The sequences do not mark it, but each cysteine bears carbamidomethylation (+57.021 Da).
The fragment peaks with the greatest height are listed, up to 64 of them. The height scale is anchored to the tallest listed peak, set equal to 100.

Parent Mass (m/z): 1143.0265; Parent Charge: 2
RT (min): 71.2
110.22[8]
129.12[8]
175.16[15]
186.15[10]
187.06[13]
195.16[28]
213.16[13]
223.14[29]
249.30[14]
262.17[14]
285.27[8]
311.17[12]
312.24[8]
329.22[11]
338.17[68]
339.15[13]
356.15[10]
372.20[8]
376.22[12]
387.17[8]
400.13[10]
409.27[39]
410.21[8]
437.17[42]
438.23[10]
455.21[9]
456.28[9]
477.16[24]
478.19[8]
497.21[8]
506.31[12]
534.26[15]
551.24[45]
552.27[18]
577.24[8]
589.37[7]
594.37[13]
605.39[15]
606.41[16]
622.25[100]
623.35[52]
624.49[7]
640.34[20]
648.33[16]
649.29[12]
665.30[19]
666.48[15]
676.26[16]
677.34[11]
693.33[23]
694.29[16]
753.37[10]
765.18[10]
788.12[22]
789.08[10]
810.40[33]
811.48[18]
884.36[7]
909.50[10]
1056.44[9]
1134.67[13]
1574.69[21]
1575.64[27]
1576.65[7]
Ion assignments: 175.16 is y1 +R | 262.17 is y2 +S | 376.22 is y3 +N | 477.16 is y4 +T | 606.41 is y5 +E | 753.37 is y6 +F | 810.40 is y7 +G | 909.50 is y8 +V | 1056.44 is y9 +F | 1574.69 is y14 | 788.12 is y14++ | 356.15 is b3 +(ac)-TPD | 455.21 is b4 +V | 640.34 is b6 +NA | 589.37 is y5-NH3 | 223.14 is b2-H2O | 338.17 is b3-H2O | 437.17 is b4-H2O | 551.24 is b5-H2O | 622.25 is b6-H2O | 693.33 is b7-H2O | 213.16 is a2 | 438.23 is b4-H2O M+1 | 478.19 is y4 M+1 | 623.35 is b6-H2O M+1 | 811.48 is y7 M+1
Matches: {"(ac)-TPDVNAAPGYSNFVGFETNSR": "30%", "anything else": "70%"}
Neutral mass: 2284.038 Da

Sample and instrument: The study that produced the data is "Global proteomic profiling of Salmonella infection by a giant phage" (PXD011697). Sample details: organism: Salmonella enterica serovar Typhimurium; material: cells; medium: M9CA medium with glucose. The proteins were cleaved with trypsin. The instrument used was Orbitrap Fusion Lumos. Fragment m/z values are accurate only to about 0.5.